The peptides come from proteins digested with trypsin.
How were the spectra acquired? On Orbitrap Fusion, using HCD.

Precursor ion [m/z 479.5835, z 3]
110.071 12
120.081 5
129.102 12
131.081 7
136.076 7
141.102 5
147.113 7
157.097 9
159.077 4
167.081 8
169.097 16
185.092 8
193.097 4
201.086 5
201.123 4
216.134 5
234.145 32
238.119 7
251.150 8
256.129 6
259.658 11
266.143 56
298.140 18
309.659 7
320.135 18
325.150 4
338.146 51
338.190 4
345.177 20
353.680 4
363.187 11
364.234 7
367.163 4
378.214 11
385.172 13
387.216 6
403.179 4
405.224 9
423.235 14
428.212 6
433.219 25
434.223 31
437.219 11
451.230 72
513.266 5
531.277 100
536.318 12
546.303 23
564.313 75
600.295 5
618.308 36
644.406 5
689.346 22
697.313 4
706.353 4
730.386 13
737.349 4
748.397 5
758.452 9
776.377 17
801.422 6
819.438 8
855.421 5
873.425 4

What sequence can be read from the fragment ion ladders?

Converting the precursor at m/z 479.5835 (3+) to neutral mass gives 1435.729 Da.

y series, C-terminal end first, starting from the mass of water plus a proton (19.018):
y1 147.113: +128.095 = K
y2 234.145: +87.032 = S
y3 363.187: +129.042 = E
y4 434.223: +71.036 = A
y5 531.277: +97.054 = P
y6 618.308: +87.031 = S
y7 689.346: +71.038 = A
y8 776.377: +87.031 = S
y9 873.425: +97.048 = P
Difference between MH+ and the last y ion: 563.31 = an unread stretch

From a start of one proton (1.007), the b ions read from the N-terminal end:
b2 201.086: +200.079 = a mass that would fit A + E, or C + P
b3 338.146: +137.060 = H
b4 451.230: +113.084 = L/I
b5 564.313: +113.083 = L/I
b7 748.397: +184.084 = a mass that would fit P + S
b8 819.438: +71.041 = A

These steps get as far as [200.079 Da]HLLPSASPAESK, leaving the gaps open. Any L could be I.

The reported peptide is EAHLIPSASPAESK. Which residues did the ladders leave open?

200.079 Da is EA, whose residues add up to 200.080.
Calculated mass 1435.731 Da; observed 1435.729 Da.

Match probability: 0.99
Annotation:
mz,ion
110.07,immonium H
129.10,y1-H2O
131.08,int SA-CO
141.10,int PA-CO
147.11,y1
157.10,int PS-CO
159.08,int SA
167.08,int PS-H2O
169.10,int PA
185.09,int PS
201.09,b2
216.13,y2-H2O
234.15,y2
238.12,int PSA-H2O
251.15,int HL
256.13,int PSA
266.14,y5 2+
298.14,int PAE
309.66,y6 2+
320.14,b3-H2O
338.15,b3
345.18,y7 2+
363.19,y3
364.23,int HLI
385.17,int SPAE
423.24,a4
428.21,y9-H2O 2+
433.22,b4-H2O
434.22,y4
437.22,y9 2+
451.23,b4
513.27,y5-H2O
531.28,y5
536.32,a5
546.30,b5-H2O
564.31,b5
600.30,y6-H2O
618.31,y6
689.35,y7
730.39,b7-H2O
748.40,b7
776.38,y8
801.42,b8-H2O
819.44,b8
855.42,y9-H2O
873.43,y9